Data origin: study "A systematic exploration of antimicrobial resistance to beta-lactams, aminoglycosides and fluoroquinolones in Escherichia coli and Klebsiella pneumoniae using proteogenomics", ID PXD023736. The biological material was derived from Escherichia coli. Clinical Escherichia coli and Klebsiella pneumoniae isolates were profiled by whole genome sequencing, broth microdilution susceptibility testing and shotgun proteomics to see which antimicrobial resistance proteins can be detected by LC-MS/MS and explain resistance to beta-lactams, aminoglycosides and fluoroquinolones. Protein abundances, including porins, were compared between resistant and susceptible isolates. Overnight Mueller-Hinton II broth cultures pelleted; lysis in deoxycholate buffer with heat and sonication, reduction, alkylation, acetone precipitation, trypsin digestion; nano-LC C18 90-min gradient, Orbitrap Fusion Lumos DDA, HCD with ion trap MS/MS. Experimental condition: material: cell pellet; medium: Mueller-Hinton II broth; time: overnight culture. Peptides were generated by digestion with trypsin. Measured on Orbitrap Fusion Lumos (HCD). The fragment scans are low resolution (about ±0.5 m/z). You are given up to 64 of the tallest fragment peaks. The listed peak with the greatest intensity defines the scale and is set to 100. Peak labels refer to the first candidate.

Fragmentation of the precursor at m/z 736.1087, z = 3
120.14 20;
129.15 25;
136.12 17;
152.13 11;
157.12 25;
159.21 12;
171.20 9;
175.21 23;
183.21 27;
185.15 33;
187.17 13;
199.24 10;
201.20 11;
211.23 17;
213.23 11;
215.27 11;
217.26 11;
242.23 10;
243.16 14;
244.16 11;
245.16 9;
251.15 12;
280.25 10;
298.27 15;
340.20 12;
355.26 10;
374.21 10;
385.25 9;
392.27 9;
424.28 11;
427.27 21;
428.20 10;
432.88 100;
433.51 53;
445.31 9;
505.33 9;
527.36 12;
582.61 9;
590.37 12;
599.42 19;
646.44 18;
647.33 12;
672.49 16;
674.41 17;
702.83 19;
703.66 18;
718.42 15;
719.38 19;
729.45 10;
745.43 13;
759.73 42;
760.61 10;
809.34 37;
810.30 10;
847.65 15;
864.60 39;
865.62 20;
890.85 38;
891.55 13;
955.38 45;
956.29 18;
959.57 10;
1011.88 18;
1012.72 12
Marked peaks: 136.12 [immonium Y]; 157.12 [a2 or y1-H2O]; 175.21 [y1]; 185.15 [b2]; 280.25 [b3-H2O]; 298.27 [b3]; 385.25 [y3]; 427.27 [b4]; 432.88 [y7(2+)]; 582.61 [y10(2+)]; 590.37 [b5]; 646.44 [y11(2+)]; 702.83 [y12(2+)]; 759.73 [y13(2+)]; 809.34 [y14(2+)]; 864.60 [y7]; 865.62 [y7 M+1]; 890.85 [y15(2+)]; 955.38 [y16(2+)]; 1011.88 [y17(2+)]
Possible peptides:
1. SPIEYVLIQLADPLLRPIR: fairly high, 90%
PTMs: none
Error: +7.1 ppm
Bonds covered: 11 of 18
Taxon: Escherichia coli
Measured neutral mass: 2205.304 Da
Residues the ladder does not order: S1-P2, L10-D12, P13-R16, P17-I18